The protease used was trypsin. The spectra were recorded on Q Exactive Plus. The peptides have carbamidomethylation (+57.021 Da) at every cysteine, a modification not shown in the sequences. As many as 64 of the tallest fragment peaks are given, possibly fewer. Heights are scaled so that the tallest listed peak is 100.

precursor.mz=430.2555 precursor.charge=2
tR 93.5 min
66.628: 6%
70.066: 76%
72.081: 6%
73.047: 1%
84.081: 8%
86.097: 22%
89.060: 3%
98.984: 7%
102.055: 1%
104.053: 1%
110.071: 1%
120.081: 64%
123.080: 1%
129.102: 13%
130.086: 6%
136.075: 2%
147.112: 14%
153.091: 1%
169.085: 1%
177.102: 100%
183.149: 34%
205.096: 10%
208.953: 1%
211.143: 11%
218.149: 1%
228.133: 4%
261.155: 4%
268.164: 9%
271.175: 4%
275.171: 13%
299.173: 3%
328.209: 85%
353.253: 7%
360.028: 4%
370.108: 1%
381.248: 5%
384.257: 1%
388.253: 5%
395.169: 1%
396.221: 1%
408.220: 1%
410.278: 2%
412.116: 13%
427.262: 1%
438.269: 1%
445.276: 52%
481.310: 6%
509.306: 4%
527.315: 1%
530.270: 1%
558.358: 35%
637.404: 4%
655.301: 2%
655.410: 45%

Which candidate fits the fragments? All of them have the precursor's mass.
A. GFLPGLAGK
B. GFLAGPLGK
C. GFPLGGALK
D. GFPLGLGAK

D, GFPLGLGAK. b and y ions with a match: 7 for A, 4 for B, 7 for C and 9 for D.

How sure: high
Annotation:
- a2, 177.102
- y7²⁺, 328.209
- immonium P, 70.066
- immonium F, 120.081
- y5, 445.276
- y7, 655.410
- y6, 558.358
- internal PL-CO, 183.149
- immonium L/I, 86.097
- y1, 147.112
- y3, 275.171
- y1-H2O, 129.102
- internal PL, 211.143
- b2, 205.096
- internal PLG, 268.164
- immonium K-NH3, 84.081
- y1-NH3, 130.086
- y4, 388.253
- internal PLGL, 381.248
- internal PLGLGA, 509.306
- internal GLG, 228.133
- internal GLGA, 299.173
- y2, 218.149
- internal PLGLG, 438.269